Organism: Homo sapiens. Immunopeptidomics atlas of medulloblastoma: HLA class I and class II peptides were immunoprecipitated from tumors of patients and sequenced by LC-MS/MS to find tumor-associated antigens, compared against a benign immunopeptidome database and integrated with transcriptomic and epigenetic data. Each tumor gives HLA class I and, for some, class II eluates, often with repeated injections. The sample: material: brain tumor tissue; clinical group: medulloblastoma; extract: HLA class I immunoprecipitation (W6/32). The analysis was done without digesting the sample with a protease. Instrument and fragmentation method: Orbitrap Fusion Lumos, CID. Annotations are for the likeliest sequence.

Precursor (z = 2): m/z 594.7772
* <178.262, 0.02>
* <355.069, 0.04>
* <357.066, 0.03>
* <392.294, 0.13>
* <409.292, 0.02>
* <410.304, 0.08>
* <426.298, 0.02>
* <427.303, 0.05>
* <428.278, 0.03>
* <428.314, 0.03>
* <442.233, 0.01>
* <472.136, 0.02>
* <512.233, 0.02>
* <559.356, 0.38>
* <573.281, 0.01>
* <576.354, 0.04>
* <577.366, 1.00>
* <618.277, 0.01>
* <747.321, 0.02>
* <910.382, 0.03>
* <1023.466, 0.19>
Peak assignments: 442.233 y3; 618.277 b5; 747.321 b6; 910.382 b7; 1023.466 b8
ID: YPDEIEYIF
Confidence: fairly high, 90%
Molecular formula: C58H77N9O18
Theoretical neutral mass: 1187.5387 Da
Precursor error: +1.0 ppm
Explained intensity: 12%
Backbone bonds with an ion: 4 of 8
From protein: Vascular endothelial growth factor A, long form (VEGFA, P15692)
Residues: 245-253
Measured neutral mass: 1187.540 Da
Residues the ladder does not order: Y1-I5